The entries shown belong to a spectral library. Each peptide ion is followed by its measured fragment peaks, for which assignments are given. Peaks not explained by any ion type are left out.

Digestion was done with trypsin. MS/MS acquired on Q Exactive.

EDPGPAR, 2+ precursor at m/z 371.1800
127.087 8 int. PG-CO
155.082 21 int. PG
158.092 1 y1-NH3
175.119 21 y1
217.082 14 a2
227.066 14 b2-H2O
245.077 6 b2
246.157 5 y2
249.146 87 y5^2
323.170 1 int. PGPA
324.119 1 b3-H2O
325.199 3 y3-H2O
326.183 7 y3-NH3
343.210 46 y3
383.204 8 y4-NH3
400.231 100 y4
480.258 7 y5-NH3
497.284 77 y5
Confidence: very high